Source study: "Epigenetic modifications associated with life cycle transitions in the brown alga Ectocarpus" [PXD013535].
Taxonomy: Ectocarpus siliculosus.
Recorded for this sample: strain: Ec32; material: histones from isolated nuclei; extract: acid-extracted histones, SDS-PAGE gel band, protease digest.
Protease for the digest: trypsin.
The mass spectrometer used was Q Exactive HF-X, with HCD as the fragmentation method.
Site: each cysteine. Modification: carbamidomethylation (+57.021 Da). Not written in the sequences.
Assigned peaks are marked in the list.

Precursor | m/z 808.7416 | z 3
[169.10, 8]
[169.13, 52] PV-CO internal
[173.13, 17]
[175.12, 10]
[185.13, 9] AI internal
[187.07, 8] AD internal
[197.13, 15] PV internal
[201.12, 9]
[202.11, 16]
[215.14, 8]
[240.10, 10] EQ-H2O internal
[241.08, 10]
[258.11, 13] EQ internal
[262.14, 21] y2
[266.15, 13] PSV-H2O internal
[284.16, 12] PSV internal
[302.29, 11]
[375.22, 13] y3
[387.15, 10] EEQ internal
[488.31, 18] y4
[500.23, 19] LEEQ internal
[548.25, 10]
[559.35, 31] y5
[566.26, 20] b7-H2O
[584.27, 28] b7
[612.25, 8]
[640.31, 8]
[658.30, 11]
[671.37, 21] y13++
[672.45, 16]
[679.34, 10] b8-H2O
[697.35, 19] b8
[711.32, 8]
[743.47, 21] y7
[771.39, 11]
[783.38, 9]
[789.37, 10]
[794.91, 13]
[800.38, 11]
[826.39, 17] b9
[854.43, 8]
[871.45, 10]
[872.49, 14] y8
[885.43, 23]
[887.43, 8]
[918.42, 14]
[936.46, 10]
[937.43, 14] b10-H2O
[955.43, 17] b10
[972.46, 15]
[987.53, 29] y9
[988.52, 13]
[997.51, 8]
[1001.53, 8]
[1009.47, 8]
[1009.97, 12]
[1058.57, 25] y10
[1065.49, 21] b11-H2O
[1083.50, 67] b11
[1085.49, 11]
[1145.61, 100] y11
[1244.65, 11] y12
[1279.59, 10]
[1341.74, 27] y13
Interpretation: AGDGPSVLEEQPVSADEAIALIDK
Estimated confidence: 0.99
Alternative assignments: none close
Molecular formula: C104H170N26O40
Precursor mass error: -1.6 ppm
Explained intensity: 66%
Residues the ladder does not order: A1-V7, A18-I19, D23-K24